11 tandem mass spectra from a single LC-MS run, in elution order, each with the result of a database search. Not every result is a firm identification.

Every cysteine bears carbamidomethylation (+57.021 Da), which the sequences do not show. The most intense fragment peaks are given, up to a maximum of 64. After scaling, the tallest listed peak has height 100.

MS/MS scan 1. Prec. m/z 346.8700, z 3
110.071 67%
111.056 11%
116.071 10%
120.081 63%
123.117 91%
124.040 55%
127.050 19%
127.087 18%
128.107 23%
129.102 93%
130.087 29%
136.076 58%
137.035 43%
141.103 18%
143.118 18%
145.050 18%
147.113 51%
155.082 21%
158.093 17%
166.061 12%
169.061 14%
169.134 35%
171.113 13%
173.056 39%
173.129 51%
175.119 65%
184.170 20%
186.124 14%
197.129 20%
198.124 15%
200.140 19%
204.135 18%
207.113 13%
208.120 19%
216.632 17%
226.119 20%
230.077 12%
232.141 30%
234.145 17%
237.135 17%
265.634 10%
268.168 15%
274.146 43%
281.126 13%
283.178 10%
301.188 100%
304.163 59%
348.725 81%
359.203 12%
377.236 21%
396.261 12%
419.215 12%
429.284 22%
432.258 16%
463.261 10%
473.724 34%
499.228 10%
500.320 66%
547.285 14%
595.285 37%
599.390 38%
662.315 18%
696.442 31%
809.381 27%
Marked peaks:
  301.188 y3
  129.102 y1-H2O
  348.725 y7²⁺
  500.320 y5
  147.113 y1
  599.390 y6
  696.442 y7
  130.087 y1-NH3
  429.284 y4
  377.236 y8²⁺
  204.135 y2
  143.118 a2
  268.168 int(PVA)
  186.124 y2-H2O
  171.113 b2
  230.077 int(GN[Deamidated]G)
  396.261 int(PVAK)
  463.261 y10²⁺
  283.178 y3-H2O
Ranked matches:
#1 LGN[Deamidated]GPVAKPGK (confidence 99%)
Bond coverage: 10 of 10
Taxon: Bombyx mori

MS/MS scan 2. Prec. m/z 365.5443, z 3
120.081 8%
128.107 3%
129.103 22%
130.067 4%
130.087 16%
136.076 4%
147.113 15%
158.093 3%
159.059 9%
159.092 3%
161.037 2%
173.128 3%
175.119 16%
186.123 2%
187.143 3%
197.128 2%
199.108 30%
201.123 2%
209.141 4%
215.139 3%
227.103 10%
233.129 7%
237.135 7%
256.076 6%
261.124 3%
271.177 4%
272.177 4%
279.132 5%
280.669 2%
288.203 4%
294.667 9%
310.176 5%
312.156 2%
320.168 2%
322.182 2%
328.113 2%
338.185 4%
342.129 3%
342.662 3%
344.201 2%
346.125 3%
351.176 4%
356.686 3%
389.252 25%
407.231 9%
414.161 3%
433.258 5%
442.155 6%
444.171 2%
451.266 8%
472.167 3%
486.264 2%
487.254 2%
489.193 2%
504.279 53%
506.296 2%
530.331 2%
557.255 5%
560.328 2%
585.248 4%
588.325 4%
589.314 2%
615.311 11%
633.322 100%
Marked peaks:
  129.103 y1-H2O
  130.087 y1-NH3
  147.113 y1
  294.667 b5²⁺
  407.231 y3
  451.266 b4
  237.135 b2
  433.258 b4-H2O
  310.176 y2
  136.076 immonium Y
  588.325 b5
  338.185 b3
  209.141 a2
  344.201 b6²⁺
  560.328 a5
  322.182 y5²⁺
  506.296 y4
Ranked matches:
#1 HVTIHVPYK via the M+1 peak (confidence 99%)
Bond coverage: 7 of 8

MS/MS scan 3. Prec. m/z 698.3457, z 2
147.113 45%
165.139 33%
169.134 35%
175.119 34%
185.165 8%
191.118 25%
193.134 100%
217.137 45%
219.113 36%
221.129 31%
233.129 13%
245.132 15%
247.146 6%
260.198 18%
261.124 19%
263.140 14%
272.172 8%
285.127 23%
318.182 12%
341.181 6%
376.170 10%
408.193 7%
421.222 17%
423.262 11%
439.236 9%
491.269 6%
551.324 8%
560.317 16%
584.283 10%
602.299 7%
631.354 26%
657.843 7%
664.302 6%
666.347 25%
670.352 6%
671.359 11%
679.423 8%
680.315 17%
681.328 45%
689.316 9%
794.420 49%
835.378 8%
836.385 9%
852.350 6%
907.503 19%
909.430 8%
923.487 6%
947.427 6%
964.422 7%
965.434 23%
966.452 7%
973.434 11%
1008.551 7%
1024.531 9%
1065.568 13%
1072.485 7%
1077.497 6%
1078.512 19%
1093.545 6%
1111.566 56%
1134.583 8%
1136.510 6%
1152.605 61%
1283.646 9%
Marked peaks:
  147.113 y1
  219.113 b2
  191.118 a2
  318.182 b3
  836.385 y8 iso1
  835.378 y8
  964.422 y9
  1077.497 y10
Ranked matches:
#1 AFVIEDNSGDTVK via the M+1 peak (confidence 75%)

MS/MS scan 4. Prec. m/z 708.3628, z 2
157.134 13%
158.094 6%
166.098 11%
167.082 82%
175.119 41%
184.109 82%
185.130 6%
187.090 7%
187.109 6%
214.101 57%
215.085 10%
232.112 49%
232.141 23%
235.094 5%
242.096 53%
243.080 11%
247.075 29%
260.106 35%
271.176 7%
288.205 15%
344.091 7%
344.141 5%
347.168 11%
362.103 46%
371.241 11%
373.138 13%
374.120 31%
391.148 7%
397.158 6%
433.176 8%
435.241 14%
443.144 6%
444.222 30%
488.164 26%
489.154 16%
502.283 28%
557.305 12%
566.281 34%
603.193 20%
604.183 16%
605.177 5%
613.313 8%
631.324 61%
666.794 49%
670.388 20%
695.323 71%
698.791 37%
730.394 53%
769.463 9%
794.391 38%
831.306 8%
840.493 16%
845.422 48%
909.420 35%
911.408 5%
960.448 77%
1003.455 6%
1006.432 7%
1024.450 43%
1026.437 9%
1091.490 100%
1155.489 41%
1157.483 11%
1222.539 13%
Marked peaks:
  175.119 y1
  444.222 y4
  232.141 y2
  670.388 y6
  840.493 y8
  157.134 a2
  557.305 y5
  347.168 y3
  769.463 y7
  185.130 b2
  158.094 y1-NH3
Ranked matches:
#1 AIEDM[Oxidation]AVILPN[Deamidated]GR (confidence 90%)
Bond coverage: 9 of 12
Taxon: Bombyx mori

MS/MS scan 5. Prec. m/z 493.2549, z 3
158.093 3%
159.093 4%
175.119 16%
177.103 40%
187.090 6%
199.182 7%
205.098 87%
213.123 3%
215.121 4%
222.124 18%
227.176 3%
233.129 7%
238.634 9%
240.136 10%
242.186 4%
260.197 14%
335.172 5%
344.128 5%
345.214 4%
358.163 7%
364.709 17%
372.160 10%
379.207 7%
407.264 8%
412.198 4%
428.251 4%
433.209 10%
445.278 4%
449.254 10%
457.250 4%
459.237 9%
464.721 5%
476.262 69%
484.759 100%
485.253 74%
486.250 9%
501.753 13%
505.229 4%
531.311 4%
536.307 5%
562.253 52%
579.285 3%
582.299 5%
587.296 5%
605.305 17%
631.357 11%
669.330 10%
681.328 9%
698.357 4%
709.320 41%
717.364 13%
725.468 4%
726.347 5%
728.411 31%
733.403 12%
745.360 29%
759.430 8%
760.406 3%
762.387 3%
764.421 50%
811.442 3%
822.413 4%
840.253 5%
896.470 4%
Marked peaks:
  476.262 y4
  745.360 b6
  605.305 y5
  175.119 y1
  501.753 b8²⁺
  717.364 a6
  733.403 y6
  372.160 b3
  459.237 y4-NH3
  238.634 y4²⁺
  233.129 a2
  379.207 y3
  587.296 y5-H2O
  582.299 b5
  896.470 y7
  158.093 y1-NH3
Ranked matches:
#1 M[Oxidation]IE[Dehydrated]LPYKEPGFR (confidence 85%)
Bond coverage: 7 of 11

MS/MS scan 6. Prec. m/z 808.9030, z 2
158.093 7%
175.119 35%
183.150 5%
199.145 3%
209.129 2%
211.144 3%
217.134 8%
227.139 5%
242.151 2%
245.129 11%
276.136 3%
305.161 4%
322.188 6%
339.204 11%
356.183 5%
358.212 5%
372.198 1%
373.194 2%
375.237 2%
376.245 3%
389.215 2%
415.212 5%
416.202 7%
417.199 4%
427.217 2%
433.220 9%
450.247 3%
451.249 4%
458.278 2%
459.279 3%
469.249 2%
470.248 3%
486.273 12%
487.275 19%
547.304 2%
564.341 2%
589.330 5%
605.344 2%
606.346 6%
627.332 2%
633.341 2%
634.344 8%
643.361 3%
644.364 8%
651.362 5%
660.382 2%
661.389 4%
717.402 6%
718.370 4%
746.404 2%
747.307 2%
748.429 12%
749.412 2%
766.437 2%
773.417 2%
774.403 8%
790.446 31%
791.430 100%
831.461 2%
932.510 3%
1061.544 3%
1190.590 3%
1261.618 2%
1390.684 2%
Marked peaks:
  589.330 y5
  227.139 b2
  356.183 b3
  718.370 y6
  199.145 a2
  1190.590 y10
  932.510 y8
  1061.544 y9
  389.215 y3
  1261.618 y11
  209.129 b2-H2O
  427.217 b4
  1390.684 y12
  831.461 y7
Ranked matches:
#1 [Acetyl]-LAEAEETIESLNQK (confidence 40%)

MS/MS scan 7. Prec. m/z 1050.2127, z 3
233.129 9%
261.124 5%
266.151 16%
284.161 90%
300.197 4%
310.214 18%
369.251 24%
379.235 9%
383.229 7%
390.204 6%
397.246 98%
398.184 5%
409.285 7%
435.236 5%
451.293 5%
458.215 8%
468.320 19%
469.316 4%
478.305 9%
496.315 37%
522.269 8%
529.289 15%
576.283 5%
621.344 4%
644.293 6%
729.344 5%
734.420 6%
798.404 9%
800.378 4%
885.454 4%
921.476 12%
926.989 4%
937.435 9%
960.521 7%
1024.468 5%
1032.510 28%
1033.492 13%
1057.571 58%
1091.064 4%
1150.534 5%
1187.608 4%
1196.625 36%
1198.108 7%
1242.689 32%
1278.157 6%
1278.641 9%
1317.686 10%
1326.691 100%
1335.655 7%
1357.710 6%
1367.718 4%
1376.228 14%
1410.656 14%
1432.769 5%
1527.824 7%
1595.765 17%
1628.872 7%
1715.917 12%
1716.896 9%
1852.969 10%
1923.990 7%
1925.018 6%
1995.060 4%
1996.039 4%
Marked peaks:
  397.246 b4
  284.161 b3
  1057.571 y9
  496.315 b5
  1196.625 y22²⁺
  1242.689 y11
  369.251 a4
  468.320 a5
  310.214 int(PVL)
  266.151 b3-H2O
  529.289 y9²⁺
  1715.917 y16
  1852.969 y17
  1278.641 b12-NH3
  379.235 b4-H2O
  478.305 b5-H2O
  233.129 int(PY-CO)
  522.269 y4
  1923.990 y18
  409.285 int(PVLV)
  1628.872 y15
  960.521 y8
  1527.824 y14
  1278.157 y23²⁺
  734.420 y6
  1357.710 y12
  261.124 int(PY)
  1432.769 y26²⁺
  435.236 y3
  729.344 int(PYPNWA)
  398.184 int(PNW)
  1187.608 y22-H2O²⁺
  1995.060 y19
  621.344 y5
  1091.064 y20²⁺
  926.989 y17²⁺
Ranked matches:
#1 SPVLVPYPNWAAHSTGLDGKPPEIVSPYR via the M+1 peak (confidence 99%)
Bond coverage: 20 of 28

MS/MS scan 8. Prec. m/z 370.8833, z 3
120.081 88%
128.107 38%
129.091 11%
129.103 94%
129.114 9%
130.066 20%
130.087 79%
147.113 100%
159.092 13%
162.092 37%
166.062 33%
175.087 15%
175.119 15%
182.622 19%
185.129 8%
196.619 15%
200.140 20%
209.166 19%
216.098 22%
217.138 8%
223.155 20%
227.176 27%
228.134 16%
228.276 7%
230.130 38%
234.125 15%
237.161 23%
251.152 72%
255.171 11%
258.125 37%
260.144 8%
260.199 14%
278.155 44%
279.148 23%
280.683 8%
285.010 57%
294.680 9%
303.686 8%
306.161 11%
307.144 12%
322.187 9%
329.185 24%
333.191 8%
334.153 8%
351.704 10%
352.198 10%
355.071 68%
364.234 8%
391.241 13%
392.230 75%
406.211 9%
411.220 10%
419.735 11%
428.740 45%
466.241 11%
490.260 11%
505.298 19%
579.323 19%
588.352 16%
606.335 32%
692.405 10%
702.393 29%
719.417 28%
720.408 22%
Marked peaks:
  147.113 y1
  129.103 y1-H2O
  130.087 y1-NH3
  392.230 b3
  428.740 y7²⁺
  278.155 y2
  606.335 y5
  702.393 b6-H2O
  719.417 y6
  227.176 a2
  329.185 int(LTN)
  237.161 b2-H2O
  720.408 b6
  588.352 b5-H2O
  196.619 b3²⁺
  391.241 y3
  466.241 int(HLTN)
  255.171 b2
  419.735 y7-H2O²⁺
  352.198 b6-NH3²⁺
  351.704 b6-H2O²⁺
  294.680 b5-H2O²⁺
  364.234 a3
  303.686 b5²⁺
  260.144 y2-H2O
Ranked matches:
#1 [Acetyl]-VIHLTNLMK (confidence 85%)
Bond coverage: 7 of 8

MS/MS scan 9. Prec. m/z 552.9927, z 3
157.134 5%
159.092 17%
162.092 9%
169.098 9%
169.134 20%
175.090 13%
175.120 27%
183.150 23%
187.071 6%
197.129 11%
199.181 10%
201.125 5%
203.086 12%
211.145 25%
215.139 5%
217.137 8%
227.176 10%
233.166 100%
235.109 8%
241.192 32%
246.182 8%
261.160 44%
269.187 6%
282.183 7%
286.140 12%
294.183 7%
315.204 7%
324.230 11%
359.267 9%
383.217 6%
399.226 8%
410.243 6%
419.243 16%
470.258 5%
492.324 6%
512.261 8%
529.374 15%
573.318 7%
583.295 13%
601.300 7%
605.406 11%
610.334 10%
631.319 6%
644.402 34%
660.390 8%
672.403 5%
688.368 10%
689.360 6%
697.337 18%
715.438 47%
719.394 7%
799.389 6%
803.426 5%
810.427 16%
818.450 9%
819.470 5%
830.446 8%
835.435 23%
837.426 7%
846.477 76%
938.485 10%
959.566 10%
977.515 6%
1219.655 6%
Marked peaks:
  175.120 y1
  211.145 b2
  183.150 a2
  697.337 y6
  810.427 y7
  583.295 y5
  605.406 b6
  324.230 b3
  610.334 y11²⁺
  938.485 y8
  512.261 y4
  282.183 int(LPA)
  492.324 int(PILPA)
  1219.655 y11
  410.243 int(PALQ)
  383.217 y3
Ranked matches:
#1 IPILPALQLNAEAHR via the M+1 peak (confidence 99%)
Bond coverage: 11 of 14

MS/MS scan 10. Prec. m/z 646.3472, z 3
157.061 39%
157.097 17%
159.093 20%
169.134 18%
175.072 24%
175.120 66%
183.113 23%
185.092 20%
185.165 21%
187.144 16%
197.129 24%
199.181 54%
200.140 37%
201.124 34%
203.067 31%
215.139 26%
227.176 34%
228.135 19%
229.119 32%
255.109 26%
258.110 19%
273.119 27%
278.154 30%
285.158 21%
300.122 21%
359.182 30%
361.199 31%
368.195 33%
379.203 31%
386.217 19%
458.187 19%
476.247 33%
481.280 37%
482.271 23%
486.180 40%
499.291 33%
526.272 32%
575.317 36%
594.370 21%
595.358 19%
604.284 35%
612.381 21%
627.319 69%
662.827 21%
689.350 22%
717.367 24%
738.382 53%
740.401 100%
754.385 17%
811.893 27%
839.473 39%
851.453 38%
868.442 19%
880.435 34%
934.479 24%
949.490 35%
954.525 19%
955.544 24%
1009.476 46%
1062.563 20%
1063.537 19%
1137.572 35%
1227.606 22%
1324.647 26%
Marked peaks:
  740.401 y6
  627.319 y5
  199.181 a2
  839.473 y7
  481.280 b5-H2O
  227.176 b2
  499.291 b5
  476.247 y8-NH3²⁺
  526.272 y4
  379.203 y3
  278.154 y2
  273.119 int(GNT)
  255.109 int(GNT-H2O)
  1324.647 y12
  1227.606 y11
  662.827 y12²⁺
  285.158 int(LGN)
  612.381 b6
  594.370 b6-H2O
  300.122 int(PSD)
Ranked matches:
#1 ILGNTIPSDGEVLTFTMK via the M+1 peak (confidence 99%)
Bond coverage: 10 of 17
Taxon: Bombyx mori

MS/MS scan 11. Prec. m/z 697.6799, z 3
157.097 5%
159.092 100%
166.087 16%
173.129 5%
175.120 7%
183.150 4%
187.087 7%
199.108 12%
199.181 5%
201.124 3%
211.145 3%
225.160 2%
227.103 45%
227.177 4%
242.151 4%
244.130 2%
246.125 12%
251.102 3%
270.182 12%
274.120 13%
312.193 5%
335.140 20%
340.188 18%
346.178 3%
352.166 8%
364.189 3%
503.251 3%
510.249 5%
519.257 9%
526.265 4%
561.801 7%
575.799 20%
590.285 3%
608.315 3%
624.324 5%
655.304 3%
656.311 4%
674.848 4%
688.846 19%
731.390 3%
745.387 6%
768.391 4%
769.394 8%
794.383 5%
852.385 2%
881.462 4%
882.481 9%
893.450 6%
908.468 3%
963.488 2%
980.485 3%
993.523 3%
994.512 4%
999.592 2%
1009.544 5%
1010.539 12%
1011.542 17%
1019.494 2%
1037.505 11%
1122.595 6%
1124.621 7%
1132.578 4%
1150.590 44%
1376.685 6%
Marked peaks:
  159.092 immonium W
  227.103 int(PE)
  1150.590 b12
  575.799 b12²⁺
  688.846 b14²⁺
  340.188 int(LPE)
  166.087 y1
  274.120 int(SW)
  199.108 int(PE-CO)
  246.125 int(SW-CO)
  1037.505 b11
  519.257 b11²⁺
  352.166 y2
  1122.595 a12
  1376.685 b14
  745.387 b15²⁺
  893.450 b9
  794.383 b8
  624.324 b13²⁺
  510.249 b11-H2O²⁺
  157.097 int(VG)
  183.150 int(LP-CO)
  1132.578 b12-H2O
  590.285 int(PEIYS)
  211.145 int(LP)
  980.485 b10
  503.251 int(PEIY)
  364.189 int(IYS)
  608.315 b6
  251.102 int(YS)
  346.178 int(IYS-H2O)
  244.130 int(VSG)
  1019.494 b11-H2O
Ranked matches:
#1 KAVGHDGEVSGLPEIYSWF (confidence 99%)
Bond coverage: 11 of 18
Taxon: Bombyx mori

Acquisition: The sample originates from Bombyx mori. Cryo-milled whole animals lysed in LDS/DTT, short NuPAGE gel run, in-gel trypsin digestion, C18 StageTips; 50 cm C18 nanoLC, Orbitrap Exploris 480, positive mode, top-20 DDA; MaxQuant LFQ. The sample: material: whole animal; time: pupa, day 3 post-pupation; stage: pupa. Digestion of the proteins employed trypsin. Instrument: Orbitrap Exploris 480, HCD.